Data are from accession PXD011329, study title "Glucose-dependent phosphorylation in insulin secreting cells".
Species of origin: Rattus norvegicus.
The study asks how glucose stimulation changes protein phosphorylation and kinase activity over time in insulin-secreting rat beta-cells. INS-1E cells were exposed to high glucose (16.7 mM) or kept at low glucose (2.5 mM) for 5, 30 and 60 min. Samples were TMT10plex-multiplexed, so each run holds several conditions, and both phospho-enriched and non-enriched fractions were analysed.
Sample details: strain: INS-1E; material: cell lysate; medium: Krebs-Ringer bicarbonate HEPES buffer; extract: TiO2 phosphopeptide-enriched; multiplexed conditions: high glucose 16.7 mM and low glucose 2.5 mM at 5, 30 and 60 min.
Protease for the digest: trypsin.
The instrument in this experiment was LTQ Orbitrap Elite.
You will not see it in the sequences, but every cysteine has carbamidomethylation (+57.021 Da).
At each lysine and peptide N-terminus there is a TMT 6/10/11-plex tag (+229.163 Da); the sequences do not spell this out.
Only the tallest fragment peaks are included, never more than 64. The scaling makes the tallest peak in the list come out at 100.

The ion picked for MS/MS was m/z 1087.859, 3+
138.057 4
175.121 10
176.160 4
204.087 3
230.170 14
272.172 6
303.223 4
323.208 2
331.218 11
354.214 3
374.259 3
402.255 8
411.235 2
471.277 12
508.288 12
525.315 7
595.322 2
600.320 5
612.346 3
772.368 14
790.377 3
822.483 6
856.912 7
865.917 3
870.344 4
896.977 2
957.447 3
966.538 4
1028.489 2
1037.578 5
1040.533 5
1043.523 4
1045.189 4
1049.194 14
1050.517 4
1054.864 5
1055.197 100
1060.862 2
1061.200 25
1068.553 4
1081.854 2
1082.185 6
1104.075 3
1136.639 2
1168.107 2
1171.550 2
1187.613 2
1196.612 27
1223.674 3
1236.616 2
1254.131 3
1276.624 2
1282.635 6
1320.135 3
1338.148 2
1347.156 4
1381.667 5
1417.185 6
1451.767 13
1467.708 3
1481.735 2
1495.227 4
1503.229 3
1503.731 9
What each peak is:
y(1) +R 175.12
y(5) 525.32
y(6) +S 612.35
y(8) +PL 822.48
y(10) +GS 966.54
y(11) +A 1037.58
y(12) +V 1136.64
y(13) +S 1223.67
y(15) +PM 1451.77
y(19)^2 896.98
y(24)^2 1068.55
y(25)^2 +A 1104.08
y(27)^2 +GA 1168.11
y(28)^2 +G 1196.61
y(29)^2 +D 1254.13
y(30)^2 +G 1282.64
y(31)^2 +E 1347.16
b(1) +T 331.22
b(2) +A 402.26
b(6) 870.34
y(3)-NH3 354.21
y(4)-NH3 411.24
y(5)-NH3 508.29
y(6)-NH3 595.32
y(28)-H2O^2 1187.61
y(31)-H2O^2 1338.15
y(32)-H3PO4^2 1381.67
y(33)-H3PO4^2 1417.19
b(3)-H3PO4 471.28
b(4)-H3PO4 600.32
b(6)-H3PO4 772.37
b(9)-H3PO4 957.45
b(10)-H3PO4 1028.49
b(19)-H3PO4^2 856.91
b(26)-H3PO4^2 1171.55
b(28)-H3PO4^2 1276.62
b(29)-H3PO4^2 1320.14
b(33)-H3PO4^2 1495.23
a(1) 303.22
a(2) 374.26
p-H3PO4^3 1055.20
p-H2O^3 1081.85
p-NH3^3 1082.19
whole tag 230.17
Rank 1: TAS[Phospho]EGDGGAAGGAGTAGGRPMSVAGSPLSPGPVR (99%)
PTMs: phosphorylation on S3
Calculated monoisotopic mass: 3260.5448 Da
Intensity explained: 77%
Bond coverage: 19 of 33
Protein match: Insulin receptor substrate 2 (Irs2, F1MAL5)
Observed mass: 3260.555 Da
Order taken from the database: G8-A9, G11-T15, A16-R19, P20-M21, G25-S26, P27-L28, P30-V33